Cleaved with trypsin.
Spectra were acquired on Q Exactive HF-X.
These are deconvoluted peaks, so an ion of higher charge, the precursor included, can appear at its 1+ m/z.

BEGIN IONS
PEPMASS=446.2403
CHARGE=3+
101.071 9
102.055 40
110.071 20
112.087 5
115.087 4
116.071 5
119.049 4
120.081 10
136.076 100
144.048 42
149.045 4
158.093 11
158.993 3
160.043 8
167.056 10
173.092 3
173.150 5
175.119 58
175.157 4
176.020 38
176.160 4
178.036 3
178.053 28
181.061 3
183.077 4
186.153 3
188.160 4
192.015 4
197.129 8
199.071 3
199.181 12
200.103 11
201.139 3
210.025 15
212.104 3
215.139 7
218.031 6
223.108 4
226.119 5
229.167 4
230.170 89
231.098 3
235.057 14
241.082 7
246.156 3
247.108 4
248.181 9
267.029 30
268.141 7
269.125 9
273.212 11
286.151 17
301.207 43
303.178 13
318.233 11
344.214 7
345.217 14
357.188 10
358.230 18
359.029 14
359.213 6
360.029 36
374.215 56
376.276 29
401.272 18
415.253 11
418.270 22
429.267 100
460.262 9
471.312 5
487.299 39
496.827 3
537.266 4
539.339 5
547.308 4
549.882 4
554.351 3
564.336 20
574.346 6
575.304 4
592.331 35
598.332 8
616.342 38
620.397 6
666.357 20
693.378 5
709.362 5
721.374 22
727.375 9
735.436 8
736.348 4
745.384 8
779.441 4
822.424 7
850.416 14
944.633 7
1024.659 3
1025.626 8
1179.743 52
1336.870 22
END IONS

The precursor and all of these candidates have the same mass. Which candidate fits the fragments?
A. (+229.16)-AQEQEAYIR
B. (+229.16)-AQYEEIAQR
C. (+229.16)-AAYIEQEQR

Best fit: B

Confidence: 99%
Fragment annotation: 175.119 [y1] | 303.178 [y2] | 374.215 [y3] | 487.299 [y4] | 616.342 [y5] | 745.384 [y6] | 301.207 [b1] | 429.267 [b2] | 592.331 [b3] | 721.374 [b4] | 850.416 [b5] | 158.093 [y1-NH3] | 286.151 [y2-NH3] | 357.188 [y3-NH3] | 598.332 [y5-H2O] | 727.375 [y6-H2O] | 575.304 [b3-NH3] | 273.212 [a1] | 401.272 [a2] | 564.336 [a3] | 693.378 [a4] | 822.424 [a5] | 200.103 [int AQ] | 101.071 [imm Q] | 102.055 [imm E] | 112.087 [imm R-NH3] | 136.076 [imm Y] | 230.170 [tag ion]